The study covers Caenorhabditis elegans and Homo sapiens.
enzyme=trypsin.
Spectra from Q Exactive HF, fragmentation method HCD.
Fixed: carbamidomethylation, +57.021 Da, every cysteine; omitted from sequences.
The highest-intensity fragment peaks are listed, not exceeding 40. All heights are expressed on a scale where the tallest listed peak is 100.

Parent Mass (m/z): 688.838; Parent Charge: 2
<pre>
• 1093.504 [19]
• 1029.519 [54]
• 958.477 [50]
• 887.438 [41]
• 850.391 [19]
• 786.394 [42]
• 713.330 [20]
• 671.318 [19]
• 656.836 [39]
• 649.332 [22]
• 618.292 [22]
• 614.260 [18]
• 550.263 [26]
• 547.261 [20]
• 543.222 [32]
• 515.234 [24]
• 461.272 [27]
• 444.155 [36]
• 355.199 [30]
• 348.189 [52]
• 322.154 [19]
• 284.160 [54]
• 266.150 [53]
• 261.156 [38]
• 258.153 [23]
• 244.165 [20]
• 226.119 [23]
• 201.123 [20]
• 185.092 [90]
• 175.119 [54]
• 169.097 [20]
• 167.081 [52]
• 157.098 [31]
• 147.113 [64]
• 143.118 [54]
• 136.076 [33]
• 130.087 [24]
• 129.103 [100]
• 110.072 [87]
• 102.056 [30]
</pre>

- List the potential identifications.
  1. PSVAATHVYEM(+15.99)R	0.99

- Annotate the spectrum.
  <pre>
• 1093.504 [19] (y9)
• 1029.519 [54] (y9-64)
• 958.477 [50] (y8-64)
• 887.438 [41] (y7-64)
• 850.391 [19] (y6)
• 786.394 [42] (y6-64)
• 713.330 [20] (y5)
• 671.318 [19] (?)
• 656.836 [39] (precursor-64(2+))
• 649.332 [22] (y5-64)
• 618.292 [22] (?)
• 614.260 [18] (y4)
• 550.263 [26] (y4-64)
• 547.261 [20] (y9(2+))
• 543.222 [32] (?)
• 515.234 [24] (?)
• 461.272 [27] (?)
• 444.155 [36] (?)
• 355.199 [30] (b4)
• 348.189 [52] (?)
• 322.154 [19] (y2)
• 284.160 [54] (b3)
• 266.150 [53] (b3-18)
• 261.156 [38] (?)
• 258.153 [23] (?)
• 244.165 [20] (?)
• 226.119 [23] (?)
• 201.123 [20] (?)
• 185.092 [90] (b2)
• 175.119 [54] (y1)
• 169.097 [20] (?)
• 167.081 [52] (b2-18)
• 157.098 [31] (a2)
• 147.113 [64] (?)
• 143.118 [54] (?)
• 136.076 [33] (imm. Y)
• 130.087 [24] (?)
• 129.103 [100] (?)
• 110.072 [87] (imm. H)
• 102.056 [30] (imm. E)
</pre>

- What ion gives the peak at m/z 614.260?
  m/z 614.260 is assigned as y4, that is, the last 4 residues (YEMR), charge 1+.

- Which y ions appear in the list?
  y1, y2, y4, y5, y6 and y9.

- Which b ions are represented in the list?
  b2, b3 and b4.

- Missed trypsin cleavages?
  No, none.